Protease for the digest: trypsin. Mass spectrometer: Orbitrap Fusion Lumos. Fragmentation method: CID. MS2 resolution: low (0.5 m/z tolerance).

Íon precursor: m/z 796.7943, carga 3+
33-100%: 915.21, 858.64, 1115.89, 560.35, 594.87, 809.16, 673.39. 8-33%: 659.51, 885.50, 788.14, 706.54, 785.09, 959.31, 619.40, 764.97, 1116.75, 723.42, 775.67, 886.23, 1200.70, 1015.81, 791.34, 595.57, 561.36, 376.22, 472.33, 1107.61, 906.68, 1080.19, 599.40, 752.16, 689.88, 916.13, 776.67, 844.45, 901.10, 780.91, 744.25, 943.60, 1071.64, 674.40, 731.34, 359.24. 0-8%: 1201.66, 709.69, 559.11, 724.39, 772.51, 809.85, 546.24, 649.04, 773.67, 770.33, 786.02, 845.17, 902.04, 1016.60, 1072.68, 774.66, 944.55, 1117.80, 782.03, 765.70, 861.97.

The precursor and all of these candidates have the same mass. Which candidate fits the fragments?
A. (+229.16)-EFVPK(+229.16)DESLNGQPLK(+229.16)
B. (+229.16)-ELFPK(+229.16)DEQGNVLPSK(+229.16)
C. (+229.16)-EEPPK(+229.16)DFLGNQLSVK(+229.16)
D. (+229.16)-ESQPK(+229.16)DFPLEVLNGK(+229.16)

Answer B: (+229.16)-ELFPK(+229.16)DEQGNVLPSK(+229.16).

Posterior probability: 99%
Labelled peaks:
mz,ion
376.22,y1
560.35,y3
673.39,y4
772.51,y5
943.60,y7
1071.64,y8
1200.70,y9
885.50,y12(2+)
959.31,y13(2+)
1015.81,y14(2+)
619.40,b3
594.87,b6(2+)
659.51,b7(2+)
723.42,b8(2+)
752.16,b9(2+)
809.16,b10(2+)
858.64,b11(2+)
915.21,b12(2+)
359.24,b1 or y1-NH3
472.33,b2 or y7(2+)
561.36,y3 M+1
674.40,y4 M+1
944.55,y7 M+1
1072.68,y8 M+1
1201.66,y9 M+1